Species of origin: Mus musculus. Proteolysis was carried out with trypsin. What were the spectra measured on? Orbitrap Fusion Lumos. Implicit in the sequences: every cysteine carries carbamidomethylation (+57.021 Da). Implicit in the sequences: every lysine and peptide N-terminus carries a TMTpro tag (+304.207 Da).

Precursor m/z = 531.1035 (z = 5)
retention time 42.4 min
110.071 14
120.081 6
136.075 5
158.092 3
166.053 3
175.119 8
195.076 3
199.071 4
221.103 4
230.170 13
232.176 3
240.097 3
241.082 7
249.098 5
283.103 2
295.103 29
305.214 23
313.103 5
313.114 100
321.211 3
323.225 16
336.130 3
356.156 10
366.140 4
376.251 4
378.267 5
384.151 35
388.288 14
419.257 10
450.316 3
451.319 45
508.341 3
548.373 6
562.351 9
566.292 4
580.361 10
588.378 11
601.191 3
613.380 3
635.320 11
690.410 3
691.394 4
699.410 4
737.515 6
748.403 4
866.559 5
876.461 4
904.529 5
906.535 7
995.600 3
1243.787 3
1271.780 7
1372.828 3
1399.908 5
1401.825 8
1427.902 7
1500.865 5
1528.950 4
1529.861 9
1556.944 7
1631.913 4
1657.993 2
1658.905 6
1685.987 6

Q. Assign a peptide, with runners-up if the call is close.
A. KEEKEEEEQEK
Conf.: 99%
Close rivals: nothing close

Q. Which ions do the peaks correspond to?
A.
intact tag	305.214
y(1)	451.319
y(2)-H2O	562.351
y(2)	580.361
y(3)-H2O	690.410
b(1)	737.515
b(2)	866.559
b(3)	995.600
a(4)	1399.908
b(4)	1427.902
a(5)	1528.950
b(5)	1556.944
a(6)	1657.993
b(6)	1685.987